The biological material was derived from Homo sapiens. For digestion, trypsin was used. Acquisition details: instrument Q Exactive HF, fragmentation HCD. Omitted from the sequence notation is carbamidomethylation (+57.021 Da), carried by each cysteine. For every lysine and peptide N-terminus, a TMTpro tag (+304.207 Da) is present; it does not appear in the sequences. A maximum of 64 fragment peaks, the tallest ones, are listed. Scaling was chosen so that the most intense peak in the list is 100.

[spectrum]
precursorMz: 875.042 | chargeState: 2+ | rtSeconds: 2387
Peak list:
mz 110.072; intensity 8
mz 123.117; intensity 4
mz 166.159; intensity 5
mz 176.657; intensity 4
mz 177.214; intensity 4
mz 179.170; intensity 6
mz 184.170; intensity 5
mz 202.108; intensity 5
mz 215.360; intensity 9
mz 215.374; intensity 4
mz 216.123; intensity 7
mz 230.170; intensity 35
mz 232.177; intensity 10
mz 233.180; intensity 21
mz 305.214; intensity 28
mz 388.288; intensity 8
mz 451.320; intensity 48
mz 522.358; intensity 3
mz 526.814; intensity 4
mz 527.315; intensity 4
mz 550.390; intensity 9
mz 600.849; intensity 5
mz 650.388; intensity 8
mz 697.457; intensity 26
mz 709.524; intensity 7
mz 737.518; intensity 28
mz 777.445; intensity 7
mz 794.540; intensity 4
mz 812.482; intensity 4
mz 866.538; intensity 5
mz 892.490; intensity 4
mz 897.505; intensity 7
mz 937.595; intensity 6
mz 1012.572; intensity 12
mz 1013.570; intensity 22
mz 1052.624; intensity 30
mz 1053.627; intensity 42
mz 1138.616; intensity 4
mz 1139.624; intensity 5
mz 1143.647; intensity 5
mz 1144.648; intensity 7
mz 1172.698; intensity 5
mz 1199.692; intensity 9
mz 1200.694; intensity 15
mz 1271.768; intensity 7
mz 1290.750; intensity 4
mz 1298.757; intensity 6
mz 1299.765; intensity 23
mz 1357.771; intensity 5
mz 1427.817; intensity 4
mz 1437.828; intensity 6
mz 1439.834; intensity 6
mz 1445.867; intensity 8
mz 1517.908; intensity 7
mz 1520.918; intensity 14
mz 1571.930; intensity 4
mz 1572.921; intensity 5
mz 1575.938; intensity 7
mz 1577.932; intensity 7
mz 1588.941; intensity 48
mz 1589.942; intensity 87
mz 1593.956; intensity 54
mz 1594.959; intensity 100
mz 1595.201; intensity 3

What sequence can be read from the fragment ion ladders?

Precursor (2+) at m/z 875.042: neutral mass 1748.069 Da.

The y ladder begins at 19.018 (water plus a proton) and is read from the C-terminus:
y1 451.320: +432.302 = K(+304.21)
y2 550.390: +99.070 = V
y3 697.457: +147.067 = F
y4 812.482: +115.025 = D
y6 1012.572: +200.090 = perhaps A + E (order unknown)
Gap from the last y ion to MH+: 736.50 = K(+304.21) with the terminal +304.21

b ladder (N-terminus first), start = proton (1.007):
b1 737.518: +736.511 = K(+304.21) with the terminal +304.21
b2 794.540: +57.022 = G
b3 937.595: +143.055 = E(+14.02)
b4 1052.624: +115.029 = D
b5 1199.692: +147.068 = F
b6 1298.757: +99.065 = V
The last b ion falls 432.31 short of MH+ minus water, which corresponds to K(+304.21)

We match the spectrum to KGE[Methyl]DFVK, calculated mass 1748.065 Da.

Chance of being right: 0.90
Labelled peaks:
* 451.32 = y1
* 1052.62 = b4
* 737.52 = b1
* 305.21 = whole tag
* 697.46 = y3
* 1012.57 = y6
* 550.39 = y2
* 1199.69 = b5
* 709.52 = a1
* 1298.76 = b6
* 937.60 = b3
* 794.54 = b2
* 527.32 = b4++ isotope
* 812.48 = y4
* 526.81 = b4++